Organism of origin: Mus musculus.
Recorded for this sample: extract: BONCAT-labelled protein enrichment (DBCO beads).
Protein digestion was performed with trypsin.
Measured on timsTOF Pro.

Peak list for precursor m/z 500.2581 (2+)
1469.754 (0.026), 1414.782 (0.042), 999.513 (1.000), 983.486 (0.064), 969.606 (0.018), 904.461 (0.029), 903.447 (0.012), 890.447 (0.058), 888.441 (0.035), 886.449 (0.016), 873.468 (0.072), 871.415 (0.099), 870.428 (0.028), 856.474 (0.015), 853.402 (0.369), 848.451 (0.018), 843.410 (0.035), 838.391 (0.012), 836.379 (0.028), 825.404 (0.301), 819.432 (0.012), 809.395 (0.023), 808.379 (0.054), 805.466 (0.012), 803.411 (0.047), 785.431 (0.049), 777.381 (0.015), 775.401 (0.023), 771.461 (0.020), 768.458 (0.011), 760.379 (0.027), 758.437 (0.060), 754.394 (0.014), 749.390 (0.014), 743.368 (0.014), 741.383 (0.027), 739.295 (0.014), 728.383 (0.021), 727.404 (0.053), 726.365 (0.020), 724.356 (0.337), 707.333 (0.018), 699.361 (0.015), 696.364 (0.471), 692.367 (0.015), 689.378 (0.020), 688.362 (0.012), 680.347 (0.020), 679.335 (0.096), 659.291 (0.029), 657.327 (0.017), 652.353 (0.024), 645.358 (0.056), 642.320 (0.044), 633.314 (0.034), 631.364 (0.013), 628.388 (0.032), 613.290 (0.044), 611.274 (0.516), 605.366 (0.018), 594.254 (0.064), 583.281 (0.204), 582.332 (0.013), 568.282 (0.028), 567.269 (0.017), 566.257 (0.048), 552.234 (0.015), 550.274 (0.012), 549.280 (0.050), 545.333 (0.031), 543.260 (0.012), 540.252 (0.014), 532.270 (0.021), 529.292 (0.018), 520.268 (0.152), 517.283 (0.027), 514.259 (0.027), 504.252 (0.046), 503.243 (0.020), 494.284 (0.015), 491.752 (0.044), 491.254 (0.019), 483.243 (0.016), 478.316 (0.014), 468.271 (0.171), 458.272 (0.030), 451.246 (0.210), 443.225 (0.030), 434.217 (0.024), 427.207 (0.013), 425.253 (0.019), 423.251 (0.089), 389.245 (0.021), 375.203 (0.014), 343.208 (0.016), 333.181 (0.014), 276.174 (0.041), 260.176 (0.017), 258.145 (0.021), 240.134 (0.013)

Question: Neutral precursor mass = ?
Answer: It comes to 998.502 Da, via (m/z − 1.00728) × 2.

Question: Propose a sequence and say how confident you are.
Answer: RFFC[Carbamidomethyl]LEK
Conf.: probable
Could also be: none found

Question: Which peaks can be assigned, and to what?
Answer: y2-H2O at 258.145, y3 at 389.245, a3 at 423.251, b6++ at 427.207, b3-NH3 at 434.217, b3 at 451.246, prec-H2O++ at 491.254, prec-NH3++ at 491.752, y4 at 549.280, a4 at 583.281, b4-NH3 at 594.254, b4 at 611.274, a5 at 696.364, b5-NH3 at 707.333, b5 at 724.356, y6-H2O at 825.404, b6-NH3 at 836.379, y6 at 843.410, b6 at 853.402, prec at 999.513

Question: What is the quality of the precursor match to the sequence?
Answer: The calculated m/z equals 500.2577; accordingly, the error equals +0.9 ppm.

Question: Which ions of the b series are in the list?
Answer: b3, b4, b5 and b6.

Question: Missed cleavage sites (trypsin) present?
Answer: Count: 1. Location: after R1.

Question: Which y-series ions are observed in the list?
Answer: y3, y4 and y6.